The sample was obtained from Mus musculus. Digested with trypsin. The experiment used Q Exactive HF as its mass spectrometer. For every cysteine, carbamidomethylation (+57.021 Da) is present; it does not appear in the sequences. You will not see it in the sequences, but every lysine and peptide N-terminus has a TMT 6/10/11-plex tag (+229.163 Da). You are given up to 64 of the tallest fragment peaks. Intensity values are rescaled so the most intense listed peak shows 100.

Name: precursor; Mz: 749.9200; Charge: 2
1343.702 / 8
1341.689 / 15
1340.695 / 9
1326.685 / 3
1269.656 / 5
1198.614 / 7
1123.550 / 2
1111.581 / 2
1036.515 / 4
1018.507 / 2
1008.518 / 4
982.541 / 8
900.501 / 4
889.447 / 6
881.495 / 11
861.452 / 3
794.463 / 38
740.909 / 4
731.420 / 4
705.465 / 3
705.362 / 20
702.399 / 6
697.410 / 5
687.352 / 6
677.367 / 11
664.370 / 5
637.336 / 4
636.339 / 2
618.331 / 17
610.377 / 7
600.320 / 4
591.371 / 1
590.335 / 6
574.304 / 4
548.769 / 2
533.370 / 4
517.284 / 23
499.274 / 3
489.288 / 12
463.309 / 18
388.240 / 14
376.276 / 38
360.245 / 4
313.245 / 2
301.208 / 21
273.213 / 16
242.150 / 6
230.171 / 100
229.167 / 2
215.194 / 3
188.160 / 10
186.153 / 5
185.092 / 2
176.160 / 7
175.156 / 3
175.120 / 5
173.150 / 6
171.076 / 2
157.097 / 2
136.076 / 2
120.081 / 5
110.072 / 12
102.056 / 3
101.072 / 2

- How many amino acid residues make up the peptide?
  The peptide has 10 residues.

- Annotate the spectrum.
  * 376.276 = y1
* 463.309 = y2
* 610.377 = y3
* 697.410 = y4
* 794.463 = y5
* 881.495 = y6
* 982.541 = y7
* 1111.581 = y8
* 1198.614 = y9
* 301.208 = b1
* 388.240 = b2
* 517.284 = b3
* 618.331 = b4
* 705.362 = b5
* 889.447 = b7
* 1036.515 = b8
* 1123.550 = b9
* 499.274 = b3-H2O
* 600.320 = b4-H2O
* 687.352 = b5-H2O
* 1018.507 = b8-H2O
* 273.213 = a1
* 360.245 = a2
* 489.288 = a3
* 590.335 = a4
* 677.367 = a5
* 861.452 = a7
* 1008.518 = a8
* 740.909 = p-H2O(2+)
* 157.097 = int SP-CO
* 185.092 = int SP
* 102.056 = imm. E
* 120.081 = imm. F
* 230.171 = tag ion

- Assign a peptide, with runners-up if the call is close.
  ASETSPSFSK - 90%

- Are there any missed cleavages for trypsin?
  No.

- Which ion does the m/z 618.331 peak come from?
  For m/z 618.331, the assignment is b4: the first 4 residues (ASET), charge 1+.

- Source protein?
  Ataxin-2 (Atxn2, O70305), residues 737 to 746.